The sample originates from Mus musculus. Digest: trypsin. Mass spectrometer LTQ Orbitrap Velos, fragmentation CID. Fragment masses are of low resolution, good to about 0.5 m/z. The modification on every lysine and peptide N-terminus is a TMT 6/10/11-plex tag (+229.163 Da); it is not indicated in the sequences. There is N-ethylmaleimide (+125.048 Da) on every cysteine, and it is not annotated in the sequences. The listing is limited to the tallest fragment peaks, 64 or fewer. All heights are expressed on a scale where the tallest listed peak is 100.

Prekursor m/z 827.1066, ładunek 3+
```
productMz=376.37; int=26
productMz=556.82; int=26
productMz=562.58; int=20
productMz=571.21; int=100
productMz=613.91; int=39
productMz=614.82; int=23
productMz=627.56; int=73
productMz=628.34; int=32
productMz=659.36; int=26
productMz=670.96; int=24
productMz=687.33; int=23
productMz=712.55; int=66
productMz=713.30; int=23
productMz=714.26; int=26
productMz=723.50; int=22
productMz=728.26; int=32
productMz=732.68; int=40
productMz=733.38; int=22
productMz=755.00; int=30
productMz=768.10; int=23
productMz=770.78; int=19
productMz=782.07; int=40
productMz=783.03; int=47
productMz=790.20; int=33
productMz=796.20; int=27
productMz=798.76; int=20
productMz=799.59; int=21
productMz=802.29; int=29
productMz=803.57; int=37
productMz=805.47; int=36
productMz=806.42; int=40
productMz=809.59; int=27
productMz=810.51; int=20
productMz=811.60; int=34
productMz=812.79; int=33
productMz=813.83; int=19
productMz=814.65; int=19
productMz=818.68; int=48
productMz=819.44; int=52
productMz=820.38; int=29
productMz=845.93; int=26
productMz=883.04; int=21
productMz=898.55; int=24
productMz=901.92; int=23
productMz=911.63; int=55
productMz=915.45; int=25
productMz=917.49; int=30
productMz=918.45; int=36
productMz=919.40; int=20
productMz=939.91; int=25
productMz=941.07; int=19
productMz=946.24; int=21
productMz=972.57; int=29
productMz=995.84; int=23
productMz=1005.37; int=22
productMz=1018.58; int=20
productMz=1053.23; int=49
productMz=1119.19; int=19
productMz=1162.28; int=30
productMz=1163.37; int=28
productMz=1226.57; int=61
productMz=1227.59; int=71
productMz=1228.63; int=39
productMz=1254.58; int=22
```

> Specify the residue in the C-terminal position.
Lysine, K.

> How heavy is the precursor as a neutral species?
2478.298 Da = 3 × (m/z − 1.00728).

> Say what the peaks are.
376.37 (y1+) | 818.68 (y4+) | 917.49 (y5+) | 1226.57 (y8+) | 613.91 (y8++) | 805.47 (b5+) | 571.21 (b8++) | 627.56 (b9++) | 732.68 (b11++) | 782.07 (b12++) | 723.50 (b11-H2O++)

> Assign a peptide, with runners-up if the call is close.
  GMEEEPTHLPLVVCVDK, probability 95%

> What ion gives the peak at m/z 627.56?
m/z 627.56 is due to b9++, that is, the first 9 residues (GMEEEPTHL), charge 2+.

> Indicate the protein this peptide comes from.
ATP-binding cassette sub-family A member 2 (Abca2, P41234), residues 978 to 994.

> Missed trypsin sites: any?
Count: 0.